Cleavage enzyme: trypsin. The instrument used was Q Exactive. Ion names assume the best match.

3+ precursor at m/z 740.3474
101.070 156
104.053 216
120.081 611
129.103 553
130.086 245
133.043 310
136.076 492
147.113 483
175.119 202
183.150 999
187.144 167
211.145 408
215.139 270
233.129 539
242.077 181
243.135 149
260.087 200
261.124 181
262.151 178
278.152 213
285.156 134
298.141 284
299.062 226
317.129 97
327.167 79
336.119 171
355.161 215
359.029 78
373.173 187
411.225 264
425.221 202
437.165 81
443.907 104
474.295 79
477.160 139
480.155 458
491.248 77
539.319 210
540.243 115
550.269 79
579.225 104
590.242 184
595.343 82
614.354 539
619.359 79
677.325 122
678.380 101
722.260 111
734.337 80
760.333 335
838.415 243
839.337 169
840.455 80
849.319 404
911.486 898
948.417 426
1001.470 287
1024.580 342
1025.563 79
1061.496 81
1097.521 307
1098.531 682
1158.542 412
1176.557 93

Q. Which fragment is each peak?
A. 120.08 [F immonium], 129.10 [y1-H2O], 136.08 [Y immonium], 147.11 [y1], 948.42 [y8], 1158.54 [b12], 849.32 [b9], 760.33 [y6], 133.04 [C(cam) immonium], 130.09 [y1-NH3], 104.05 [M immonium], 278.15 [y2], 425.22 [y3], 590.24 [b6], 261.12 [y2-NH3], 336.12 [int. GYD], 477.16 [b5], 540.24 [y4], 317.13 [b4], 1061.50 [b11], 437.17 [int. TGYD], 734.34 [prec-H2O+++]

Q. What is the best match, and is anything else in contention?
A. MGGAC[Carbamidomethyl]IGSDLVPLSTGYDFMK, confident
Likely interfering peptide: DGSIKIPEALVPYC[Carbamidomethyl]GFDVIK (3+, m/z 741.06): 260.09 [b3], 373.17 [b4], 474.30 [y4], 614.35 [b6], 678.38 [y6], 838.42 [y7], 911.49 [b9], 1001.47 [y8], 1098.53 [y9]